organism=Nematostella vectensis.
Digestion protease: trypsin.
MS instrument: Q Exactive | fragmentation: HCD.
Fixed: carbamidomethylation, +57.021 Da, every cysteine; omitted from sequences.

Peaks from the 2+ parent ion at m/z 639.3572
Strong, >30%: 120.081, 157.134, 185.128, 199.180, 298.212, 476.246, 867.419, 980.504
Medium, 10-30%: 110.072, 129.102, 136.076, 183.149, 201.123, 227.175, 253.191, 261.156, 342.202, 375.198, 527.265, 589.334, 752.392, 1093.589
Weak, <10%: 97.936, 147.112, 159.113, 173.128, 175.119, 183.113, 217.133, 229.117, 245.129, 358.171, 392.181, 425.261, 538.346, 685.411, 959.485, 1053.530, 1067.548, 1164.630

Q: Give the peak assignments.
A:
ion	m/z
y1-H2O	129.102
Y immonium	136.076
y1	147.112
a2	157.134
b2	185.128
internal LL-CO	199.180
internal LD-CO	201.123
internal LL	227.175
internal LD	229.117
y2	261.156
b3	298.212
internal LLD	342.202
y3-NH3	358.171
y3	375.198
internal LDY	392.181
y4	476.246
y5	589.334
y6	752.392
y7	867.419
y8	980.504
y9	1093.589
y10	1164.630

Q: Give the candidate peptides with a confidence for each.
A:
* LALLDYLTNNK (confidence 0.99)

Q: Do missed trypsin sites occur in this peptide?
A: There are none.

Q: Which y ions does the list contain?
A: y1, y2, y3, y4, y5, y6, y7, y8, y9 and y10.

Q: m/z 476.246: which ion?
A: The annotation at m/z 476.246 is y4, which stands for the last 4 residues (TNNK), charge 1+.

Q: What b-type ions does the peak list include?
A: b2 and b3.